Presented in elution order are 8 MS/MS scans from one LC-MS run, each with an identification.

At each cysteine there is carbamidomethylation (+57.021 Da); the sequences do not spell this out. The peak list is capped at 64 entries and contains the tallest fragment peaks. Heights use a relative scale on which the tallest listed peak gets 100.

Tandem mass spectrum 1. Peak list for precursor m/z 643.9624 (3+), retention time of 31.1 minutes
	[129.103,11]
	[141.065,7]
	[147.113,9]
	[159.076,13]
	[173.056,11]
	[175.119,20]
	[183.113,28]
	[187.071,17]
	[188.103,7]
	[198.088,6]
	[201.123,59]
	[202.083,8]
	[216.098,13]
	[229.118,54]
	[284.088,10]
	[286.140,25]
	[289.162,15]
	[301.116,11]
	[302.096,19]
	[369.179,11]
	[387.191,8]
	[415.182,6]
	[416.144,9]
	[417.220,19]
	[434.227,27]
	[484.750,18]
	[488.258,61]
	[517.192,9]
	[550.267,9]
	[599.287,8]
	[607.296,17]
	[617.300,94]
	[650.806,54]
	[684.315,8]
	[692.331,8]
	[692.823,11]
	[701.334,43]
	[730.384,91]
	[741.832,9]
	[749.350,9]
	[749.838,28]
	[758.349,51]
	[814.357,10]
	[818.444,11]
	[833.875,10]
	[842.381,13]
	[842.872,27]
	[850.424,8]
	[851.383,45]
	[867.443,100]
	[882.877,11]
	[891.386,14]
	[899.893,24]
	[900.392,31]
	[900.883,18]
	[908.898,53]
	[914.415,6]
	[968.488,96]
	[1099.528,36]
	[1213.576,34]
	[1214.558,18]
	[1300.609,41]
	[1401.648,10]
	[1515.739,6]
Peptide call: IDGENTSNMTHLEAQNR, 99%
Calculated mass: 1928.8647 Da | Precursor error: +0.4 ppm | Cleavages seen: 16 of 16 | Protein's organism: Homo sapiens
Fragment annotation: 159.076 GE-CO internal | 173.056 DG internal | 175.119 y1 | 187.071 GE internal | 188.103 NT-CO internal | 198.088 NT-H2O internal | 201.123 a2 | 202.083 SN internal | 216.098 NT internal | 229.118 b2 | 284.088 DGE-H2O internal | 286.140 b3 | 289.162 y2 | 301.116 GEN internal | 302.096 DGE internal | 415.182 b4 | 416.144 DGEN internal | 417.220 y3 | 434.227 y7 2+ | 484.750 y8 2+ | 488.258 y4 | 550.267 y9 2+ | 599.287 y5-H2O | 607.296 y10 2+ | 617.300 y5 | 650.806 y11 2+ | 692.331 y12-H2O 2+ | 692.823 y12-NH3 2+ | 701.334 y12 2+ | 730.384 y6 | 749.350 y13-H2O 2+ | 749.838 y13-NH3 2+ | 758.349 y13 2+ | 814.357 y14-NH3 2+ | 842.381 y15-H2O 2+ | 842.872 y15-NH3 2+ | 850.424 y7-NH3 | 851.383 y15 2+ | 867.443 y7 | 899.893 y16-H2O 2+ | 900.392 y16-NH3 2+ | 908.898 y16 2+ | 968.488 y8 | 1099.528 y9 | 1213.576 y10 | 1300.609 y11 | 1401.648 y12

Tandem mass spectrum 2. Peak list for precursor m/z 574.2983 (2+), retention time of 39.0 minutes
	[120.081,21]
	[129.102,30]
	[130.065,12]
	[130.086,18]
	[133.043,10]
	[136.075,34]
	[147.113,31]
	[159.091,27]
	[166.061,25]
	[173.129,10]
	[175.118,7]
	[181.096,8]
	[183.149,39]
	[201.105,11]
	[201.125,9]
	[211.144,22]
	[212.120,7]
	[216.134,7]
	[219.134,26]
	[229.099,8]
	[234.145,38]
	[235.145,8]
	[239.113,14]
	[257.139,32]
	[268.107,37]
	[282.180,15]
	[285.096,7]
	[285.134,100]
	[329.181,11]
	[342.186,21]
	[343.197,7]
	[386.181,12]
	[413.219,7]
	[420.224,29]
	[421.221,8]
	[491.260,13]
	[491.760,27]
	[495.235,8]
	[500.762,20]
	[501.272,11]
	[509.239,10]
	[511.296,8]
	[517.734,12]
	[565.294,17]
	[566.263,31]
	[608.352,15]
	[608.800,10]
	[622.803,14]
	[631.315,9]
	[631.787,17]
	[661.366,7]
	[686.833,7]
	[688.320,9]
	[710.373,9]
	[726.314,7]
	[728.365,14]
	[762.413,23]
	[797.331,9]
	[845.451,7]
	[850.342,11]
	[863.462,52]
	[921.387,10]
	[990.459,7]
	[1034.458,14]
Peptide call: FHTTGLAWSK, 99%
Calculated mass: 1146.5822 Da | Precursor error: -0.1 ppm | Cleavages seen: 8 of 9 | Protein's organism: Homo sapiens
Fragment annotation: 120.081 immonium F | 129.102 y1-H2O | 130.086 y1-NH3 | 147.113 y1 | 159.091 immonium W | 216.134 y2-H2O | 234.145 y2 | 239.113 HT internal | 257.139 a2 | 285.134 b2 | 343.197 TGLA internal | 386.181 b3 | 420.224 y3 | 491.260 y4 | 491.760 y9-H2O 2+ | 500.762 y9 2+ | 565.294 precursor-H2O 2+ | 661.366 y6 | 728.365 b7 | 762.413 y7 | 845.451 y8-H2O | 863.462 y8

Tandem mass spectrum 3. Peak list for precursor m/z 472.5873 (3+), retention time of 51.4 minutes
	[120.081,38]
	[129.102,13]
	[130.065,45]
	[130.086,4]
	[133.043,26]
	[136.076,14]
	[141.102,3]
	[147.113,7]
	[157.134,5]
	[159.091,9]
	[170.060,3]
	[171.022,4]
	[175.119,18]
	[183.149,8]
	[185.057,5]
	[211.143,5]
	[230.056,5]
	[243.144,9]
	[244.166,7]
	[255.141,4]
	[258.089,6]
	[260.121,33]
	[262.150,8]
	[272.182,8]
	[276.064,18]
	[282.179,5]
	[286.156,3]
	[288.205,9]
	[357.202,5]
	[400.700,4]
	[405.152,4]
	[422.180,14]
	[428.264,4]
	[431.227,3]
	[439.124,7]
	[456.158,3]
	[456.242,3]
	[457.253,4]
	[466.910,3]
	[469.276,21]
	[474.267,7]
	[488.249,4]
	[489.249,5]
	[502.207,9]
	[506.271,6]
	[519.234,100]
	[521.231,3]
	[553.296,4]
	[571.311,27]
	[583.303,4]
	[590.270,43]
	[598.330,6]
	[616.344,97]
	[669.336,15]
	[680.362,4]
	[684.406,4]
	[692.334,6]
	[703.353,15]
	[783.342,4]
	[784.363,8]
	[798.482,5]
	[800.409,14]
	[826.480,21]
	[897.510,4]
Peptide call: KGPSVFPLAPCSR, 99%
Calculated mass: 1414.7391 Da | Precursor error: +0.7 ppm | Cleavages seen: 8 of 12
Fragment annotation: 120.081 immonium F | 133.043 immonium C(cam) | 175.119 y1 | 183.149 PL-CO internal | 211.143 PL internal | 258.089 PC internal | 260.121 y4 2+ | 262.150 y2 | 282.179 PLA internal | 357.202 b7 2+ | 405.152 y3-NH3 | 422.180 y3 | 431.227 PSVF internal | 466.910 precursor-NH3 3+ | 469.276 b5 | 502.207 y4-NH3 | 519.234 y4 | 590.270 y5 | 598.330 b6-H2O | 616.344 b6 | 703.353 y6 | 798.482 a8 | 800.409 y7 | 826.480 b8 | 897.510 b9

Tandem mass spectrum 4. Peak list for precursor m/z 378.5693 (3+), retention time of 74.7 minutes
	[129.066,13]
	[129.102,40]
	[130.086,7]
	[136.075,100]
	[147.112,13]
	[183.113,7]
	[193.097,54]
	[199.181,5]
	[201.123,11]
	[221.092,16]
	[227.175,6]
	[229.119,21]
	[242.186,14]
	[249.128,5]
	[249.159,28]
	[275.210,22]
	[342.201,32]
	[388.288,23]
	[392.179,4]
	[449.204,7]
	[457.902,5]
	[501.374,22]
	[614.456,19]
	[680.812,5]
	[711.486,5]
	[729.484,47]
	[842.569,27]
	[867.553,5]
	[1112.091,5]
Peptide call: AGYIDIILKK, 99%
Calculated mass: 1132.6856 Da | Precursor error: +0.4 ppm | Cleavages seen: 8 of 9
Fragment annotation: 129.066 b2 | 129.102 y1-H2O | 130.086 y1-NH3 | 136.075 immonium Y | 147.112 y1 | 193.097 GY-CO internal | 199.181 II-CO internal | 201.123 ID-CO internal | 221.092 GY internal | 227.175 II internal | 229.119 ID internal | 242.186 LK internal | 275.210 y2 | 342.201 IDI internal | 388.288 y3 | 392.179 YID internal | 449.204 GYID internal | 501.374 y4 | 614.456 y5 | 729.484 y6 | 842.569 y7

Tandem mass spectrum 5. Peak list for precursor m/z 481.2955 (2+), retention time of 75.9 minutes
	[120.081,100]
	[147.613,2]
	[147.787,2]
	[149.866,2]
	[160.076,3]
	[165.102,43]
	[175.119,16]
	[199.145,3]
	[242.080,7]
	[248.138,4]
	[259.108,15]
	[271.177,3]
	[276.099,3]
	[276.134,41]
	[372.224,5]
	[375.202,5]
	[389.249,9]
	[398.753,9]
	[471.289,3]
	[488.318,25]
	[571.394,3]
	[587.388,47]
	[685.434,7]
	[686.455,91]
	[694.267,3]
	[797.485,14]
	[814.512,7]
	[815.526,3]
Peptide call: FQVVVTLR, 99%
Calculated mass: 960.5757 Da | Precursor error: +0.8 ppm | Cleavages seen: 6 of 7 | Protein's organism: Homo sapiens
Fragment annotation: 120.081 immonium F | 175.119 y1 | 199.145 VV internal | 248.138 a2 | 259.108 b2-NH3 | 271.177 y2-NH3 | 276.134 b2 | 372.224 y3-NH3 | 375.202 b3 | 389.249 y3 | 398.753 y7-H2O 2+ | 471.289 y4-NH3 | 488.318 y4 | 587.388 y5 | 686.455 y6 | 797.485 y7-NH3 | 814.512 y7

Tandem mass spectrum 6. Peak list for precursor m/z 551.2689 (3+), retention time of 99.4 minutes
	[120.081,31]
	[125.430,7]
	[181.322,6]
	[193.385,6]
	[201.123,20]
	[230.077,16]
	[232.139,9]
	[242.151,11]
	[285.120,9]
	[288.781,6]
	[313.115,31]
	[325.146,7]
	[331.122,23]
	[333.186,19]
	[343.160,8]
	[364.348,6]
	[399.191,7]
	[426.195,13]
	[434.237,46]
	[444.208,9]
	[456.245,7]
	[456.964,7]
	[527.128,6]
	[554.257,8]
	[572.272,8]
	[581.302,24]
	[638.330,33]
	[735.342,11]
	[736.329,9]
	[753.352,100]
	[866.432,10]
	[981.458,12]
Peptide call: DNTLQVDIN[Deamidated]GFTTGR, 99%
Calculated mass: 1650.7849 Da | Precursor error: -0.0 ppm | Cleavages seen: 12 of 14 | Protein's organism: Homo sapiens
Fragment annotation: 120.081 immonium F | 230.077 b2 | 232.139 y2 | 242.151 LQ internal | 313.115 b3-H2O | 331.122 b3 | 333.186 y3 | 343.160 QVD internal | 426.195 b4-H2O | 434.237 y4 | 444.208 b4 | 456.245 LQVD internal | 554.257 b5-H2O | 572.272 b5 | 581.302 y5 | 638.330 y6 | 735.342 y7-H2O | 736.329 y7-NH3 | 753.352 y7 | 866.432 y8 | 981.458 y9

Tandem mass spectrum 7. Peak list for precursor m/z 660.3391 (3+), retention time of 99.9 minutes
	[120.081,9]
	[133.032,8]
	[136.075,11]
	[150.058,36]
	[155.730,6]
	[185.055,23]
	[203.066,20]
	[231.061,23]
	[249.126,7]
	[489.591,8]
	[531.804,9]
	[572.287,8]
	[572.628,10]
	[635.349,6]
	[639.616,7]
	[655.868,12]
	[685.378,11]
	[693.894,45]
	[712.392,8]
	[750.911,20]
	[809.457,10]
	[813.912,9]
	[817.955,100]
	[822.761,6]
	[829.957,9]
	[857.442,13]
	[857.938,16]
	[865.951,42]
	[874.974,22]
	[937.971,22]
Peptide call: DDNPNLPRLVRPEVDVM, 90%
Calculated mass: 1977.9942 Da | Precursor error: +0.6 ppm | Cleavages seen: 5 of 16 | Protein's organism: Homo sapiens
Fragment annotation: 150.058 y1 | 203.066 a2 | 231.061 b2 | 249.126 y2 | 655.868 y11 2+ | 685.378 b12-H2O 2+ | 809.457 y14-NH3 2+ | 817.955 y14 2+ | 857.442 b15-NH3 2+ | 857.938 b15-NH3 2+ 13C | 865.951 b15 2+ | 874.974 y15 2+

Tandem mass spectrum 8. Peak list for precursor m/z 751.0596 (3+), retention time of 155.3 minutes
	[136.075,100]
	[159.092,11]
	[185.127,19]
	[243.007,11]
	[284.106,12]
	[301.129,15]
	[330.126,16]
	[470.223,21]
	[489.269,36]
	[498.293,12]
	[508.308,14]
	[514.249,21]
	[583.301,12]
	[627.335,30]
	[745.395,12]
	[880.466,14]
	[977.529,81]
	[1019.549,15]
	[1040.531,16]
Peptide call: IAAEEIIWNYAPSGIDIFTK, 90%
Calculated mass: 2250.1572 Da | Precursor error: -0.1 ppm | Cleavages seen: 7 of 19 | Protein's organism: Homo sapiens
Fragment annotation: 136.075 immonium Y | 159.092 immonium W | 185.127 b2 | 301.129 WN internal | 330.126 AEE internal | 470.223 PSGID internal | 489.269 y9 2+ | 508.308 y4 | 514.249 b5 | 627.335 b6 | 745.395 precursor-NH3 3+ | 880.466 y8 | 977.529 y9 | 1040.531 b9

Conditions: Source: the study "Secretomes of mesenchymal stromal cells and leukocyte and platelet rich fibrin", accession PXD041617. The sample was taken from Homo sapiens. The study compares the secreted proteome of human bone marrow mesenchymal stromal cells with that of leukocyte- and platelet-rich fibrin, an established growth-factor therapy, in the context of wound healing and regeneration. Conditioned media from three donors per group were analysed by label-free quantitative proteomics, with an additional pooled sample per group. Sample conditions: material: L-PRF conditioned medium; extract: conditioned medium, 3 kDa ultrafiltration. Enzyme: trypsin. Spectra were recorded on LTQ Orbitrap Elite using HCD fragmentation.